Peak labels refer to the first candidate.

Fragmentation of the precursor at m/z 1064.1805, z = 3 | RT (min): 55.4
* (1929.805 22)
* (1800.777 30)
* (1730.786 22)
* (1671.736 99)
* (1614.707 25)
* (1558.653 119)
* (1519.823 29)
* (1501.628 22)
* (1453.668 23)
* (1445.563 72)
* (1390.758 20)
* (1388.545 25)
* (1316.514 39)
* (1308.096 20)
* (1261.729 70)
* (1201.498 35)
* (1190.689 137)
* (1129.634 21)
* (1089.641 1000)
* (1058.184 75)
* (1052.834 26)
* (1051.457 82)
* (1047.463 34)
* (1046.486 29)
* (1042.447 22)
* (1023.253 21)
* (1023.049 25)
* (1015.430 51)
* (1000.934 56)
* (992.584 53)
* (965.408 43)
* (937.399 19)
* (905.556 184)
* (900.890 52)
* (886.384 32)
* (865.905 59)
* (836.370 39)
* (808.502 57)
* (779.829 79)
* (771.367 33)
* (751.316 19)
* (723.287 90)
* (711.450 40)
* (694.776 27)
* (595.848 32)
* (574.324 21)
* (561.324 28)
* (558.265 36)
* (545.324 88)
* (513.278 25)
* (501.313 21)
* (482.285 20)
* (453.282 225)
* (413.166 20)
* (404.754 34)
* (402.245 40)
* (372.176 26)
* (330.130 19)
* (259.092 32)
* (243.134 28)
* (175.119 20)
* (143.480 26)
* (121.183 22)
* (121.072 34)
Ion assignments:
* 175.119 = y1
* 243.134 = int(EL)
* 259.092 = int(EE)
* 330.130 = int(EEA)
* 372.176 = int(IEE)
* 402.245 = y3
* 404.754 = y7(2+)
* 453.282 = y8(2+)
* 501.313 = y4
* 513.278 = b4
* 545.324 = y10(2+)
* 595.848 = y11(2+)
* 711.450 = y6
* 723.287 = b11(2+)
* 771.367 = b6
* 779.829 = b12(2+)
* 808.502 = y7
* 836.370 = b13(2+)
* 886.384 = b7
* 900.890 = b14(2+)
* 905.556 = y8
* 965.408 = b15(2+)
* 992.584 = y9
* 1000.934 = b16(2+)
* 1015.430 = b8
* 1042.447 = b17-H2O(2+)
* 1051.457 = b17(2+)
* 1058.184 = precursor-H2O(3+)
* 1089.641 = y10
* 1190.689 = y11
* 1201.498 = b9
* 1261.729 = y12
* 1316.514 = b10
* 1390.758 = y13
* 1445.563 = b11
* 1519.823 = y14
* 1558.653 = b12
* 1671.736 = b13
* 1800.777 = b14
* 1929.805 = b15
Peptide call: RQVEEEDEE[Carbamidomethyl]DELIEEATPSPPPIVVQR (confidence 80%)
Observed mass: 3189.520 Da

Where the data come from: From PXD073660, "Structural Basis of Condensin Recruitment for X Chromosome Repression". organism=Caenorhabditis elegans. The sample: treatment: BS3 cross-linking; dose: 0.5 mM BS3; extract: in-gel trypsin digest of cross-linked bands. The digesting enzyme was trypsin. The peptides were measured on Orbitrap Ascend.